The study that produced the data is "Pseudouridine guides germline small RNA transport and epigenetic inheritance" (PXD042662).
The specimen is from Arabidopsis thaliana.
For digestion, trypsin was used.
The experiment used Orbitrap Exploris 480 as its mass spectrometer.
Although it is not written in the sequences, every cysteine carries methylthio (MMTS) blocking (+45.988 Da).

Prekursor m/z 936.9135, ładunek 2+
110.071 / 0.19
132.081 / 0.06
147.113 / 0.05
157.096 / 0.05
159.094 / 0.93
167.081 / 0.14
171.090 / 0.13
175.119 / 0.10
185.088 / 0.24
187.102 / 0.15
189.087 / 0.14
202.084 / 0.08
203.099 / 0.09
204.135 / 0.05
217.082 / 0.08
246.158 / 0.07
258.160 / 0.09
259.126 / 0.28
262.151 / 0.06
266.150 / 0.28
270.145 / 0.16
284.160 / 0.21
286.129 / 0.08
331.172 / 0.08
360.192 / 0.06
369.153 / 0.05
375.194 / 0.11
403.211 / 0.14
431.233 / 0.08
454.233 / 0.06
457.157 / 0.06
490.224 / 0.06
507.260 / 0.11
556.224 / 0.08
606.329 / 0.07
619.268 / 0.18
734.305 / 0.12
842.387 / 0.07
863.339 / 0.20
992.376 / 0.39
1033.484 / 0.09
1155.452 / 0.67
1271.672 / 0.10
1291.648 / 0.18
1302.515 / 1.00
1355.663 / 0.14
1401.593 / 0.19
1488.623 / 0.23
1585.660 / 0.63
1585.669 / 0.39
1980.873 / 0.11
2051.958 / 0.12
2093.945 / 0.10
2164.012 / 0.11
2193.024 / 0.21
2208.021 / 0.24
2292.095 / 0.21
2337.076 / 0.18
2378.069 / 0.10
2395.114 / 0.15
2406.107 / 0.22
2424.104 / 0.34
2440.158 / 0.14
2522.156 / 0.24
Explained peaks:
y1: 175.119
y2: 246.158
y3: 375.194
y4: 490.224
y5: 619.268
y6: 734.305
y7: 863.339
y8: 992.376
y9: 1155.452
y10: 1302.515
y11: 1401.593
y12: 1488.623
y13: 1585.669
b2: 189.087
b3-H2O: 270.145
b5-H2O: 454.233
internal-SVP-H2O: 266.150
internal-SVP: 284.160
internal-PSVF: 431.233
Possible identities: {"TSVPSVFYEEDEDEAR": 0.99}
Molecular formula: C80H117N19O33 | Mass error: +3.4 ppm | Intensity explained: 39% | Backbone bonds with an ion: 14 of 15 | Neutral mass: 1871.812 Da